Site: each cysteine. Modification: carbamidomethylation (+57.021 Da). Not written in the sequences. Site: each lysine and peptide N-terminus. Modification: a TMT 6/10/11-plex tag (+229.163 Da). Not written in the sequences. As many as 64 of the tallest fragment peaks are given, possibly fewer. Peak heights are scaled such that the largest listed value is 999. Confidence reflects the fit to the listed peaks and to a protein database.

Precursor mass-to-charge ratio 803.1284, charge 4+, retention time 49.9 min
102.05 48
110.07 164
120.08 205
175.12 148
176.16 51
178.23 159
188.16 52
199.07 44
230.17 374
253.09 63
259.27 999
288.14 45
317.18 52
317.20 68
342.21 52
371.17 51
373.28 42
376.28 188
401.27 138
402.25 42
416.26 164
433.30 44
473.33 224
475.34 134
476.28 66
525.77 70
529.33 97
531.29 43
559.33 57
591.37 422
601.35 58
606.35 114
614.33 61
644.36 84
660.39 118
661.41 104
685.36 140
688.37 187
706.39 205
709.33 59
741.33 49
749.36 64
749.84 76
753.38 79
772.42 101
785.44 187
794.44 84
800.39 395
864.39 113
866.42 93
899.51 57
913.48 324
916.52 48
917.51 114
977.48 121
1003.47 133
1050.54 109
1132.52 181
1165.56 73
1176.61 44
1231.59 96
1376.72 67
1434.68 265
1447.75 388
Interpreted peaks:
  376.28 y1
  475.34 y2
  661.41 y4
  977.48 y15^2
  402.25 b2
  606.35 b4
  753.38 b5
  102.05 E immonium
  120.08 F immonium
  230.17 intact tag
Ranked matches:
#1 TAFGM(+15.99)ESAESAEENRSDQESFGEVK (prob. 90%)
Modified residues: oxidation on M5
Chemical formula: C128[13C]8H211N33[15N]2O52S
Theoretical neutral mass: 3208.4872 Da
Explained intensity: 16%
Backbone bonds with an ion: 7 of 24
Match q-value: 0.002
Taxon: Bacillus subtilis

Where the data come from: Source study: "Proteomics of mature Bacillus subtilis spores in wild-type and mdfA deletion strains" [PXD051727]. Species of origin: Bacillus subtilis PY79. Sample conditions: strain: PY79; material: mature spores; extract: high pH reversed-phase peptide fraction; fraction: 1. Digestion: trypsin. Instrument for these spectra: Orbitrap Fusion.